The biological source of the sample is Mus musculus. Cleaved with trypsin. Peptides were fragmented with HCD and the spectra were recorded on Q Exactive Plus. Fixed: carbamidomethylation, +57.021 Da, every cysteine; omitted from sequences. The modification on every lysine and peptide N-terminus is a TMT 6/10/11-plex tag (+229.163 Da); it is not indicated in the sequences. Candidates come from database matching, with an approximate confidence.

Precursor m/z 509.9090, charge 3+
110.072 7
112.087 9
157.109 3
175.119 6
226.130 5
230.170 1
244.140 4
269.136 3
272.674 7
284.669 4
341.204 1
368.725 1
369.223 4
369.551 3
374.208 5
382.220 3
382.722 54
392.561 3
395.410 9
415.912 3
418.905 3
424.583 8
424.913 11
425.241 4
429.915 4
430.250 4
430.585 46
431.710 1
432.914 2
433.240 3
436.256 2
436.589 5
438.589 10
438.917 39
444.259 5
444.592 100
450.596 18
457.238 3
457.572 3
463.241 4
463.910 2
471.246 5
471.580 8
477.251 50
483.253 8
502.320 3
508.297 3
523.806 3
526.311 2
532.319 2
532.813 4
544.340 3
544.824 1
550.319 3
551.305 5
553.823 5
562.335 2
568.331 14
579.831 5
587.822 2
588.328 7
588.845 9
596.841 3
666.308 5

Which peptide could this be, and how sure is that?
SARHT(ph)PARS(ph)R
Match confidence: confident, 99%
Not ruled out: none close

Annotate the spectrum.
110.072	Imm-H
112.087	Imm-R-NH3
157.109	y1-H2O
175.119	y1
230.170	whole tag
244.140	y2-H3PO4
272.674	b3++
284.669	y5-H3PO4++
341.204	b4++
382.722	b5-H3PO4++
431.710	b5++
477.251	precursor-H3PO4+++
544.340	b3
568.331	y5-H3PO4
666.308	y5

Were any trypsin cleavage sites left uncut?
2, on the C-terminal side of R3 and R8.

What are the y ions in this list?
y1 and y5.

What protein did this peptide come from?
Transformer-2 protein homolog beta (Tra2b, P62996), residues 29 to 38.